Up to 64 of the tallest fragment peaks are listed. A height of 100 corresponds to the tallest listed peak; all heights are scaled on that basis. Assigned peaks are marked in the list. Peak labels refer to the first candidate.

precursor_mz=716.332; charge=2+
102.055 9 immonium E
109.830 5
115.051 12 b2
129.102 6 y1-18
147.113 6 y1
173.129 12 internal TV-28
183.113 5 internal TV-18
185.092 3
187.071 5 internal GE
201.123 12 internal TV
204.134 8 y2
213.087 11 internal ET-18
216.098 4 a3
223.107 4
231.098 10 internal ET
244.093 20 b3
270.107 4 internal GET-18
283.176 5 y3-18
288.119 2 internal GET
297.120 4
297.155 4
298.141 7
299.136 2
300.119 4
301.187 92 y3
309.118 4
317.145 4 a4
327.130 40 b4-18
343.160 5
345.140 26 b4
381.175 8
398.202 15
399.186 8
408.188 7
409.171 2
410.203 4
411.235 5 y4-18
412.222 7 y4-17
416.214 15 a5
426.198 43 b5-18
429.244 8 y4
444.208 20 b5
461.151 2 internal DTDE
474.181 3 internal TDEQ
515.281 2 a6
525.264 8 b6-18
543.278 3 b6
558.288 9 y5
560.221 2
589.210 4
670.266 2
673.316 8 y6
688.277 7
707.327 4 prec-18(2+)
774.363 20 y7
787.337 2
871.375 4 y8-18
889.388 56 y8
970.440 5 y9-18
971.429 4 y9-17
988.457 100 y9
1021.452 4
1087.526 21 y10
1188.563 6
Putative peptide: GGETVVDTDEQPGK
Confidence: 99%
Calculated mass: 1430.6525 Da; Cleavages seen: 12 of 13; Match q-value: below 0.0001; Protein: Acetyl-CoA acetyltransferase (Pden_2907, A1B647); Location: 209-222

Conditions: The sample comes from Paracoccus denitrificans SD1. Experimental condition: material: cells. Proteolysis: trypsin. Note that the data were acquired on Orbitrap Exploris 480 with HCD fragmentation.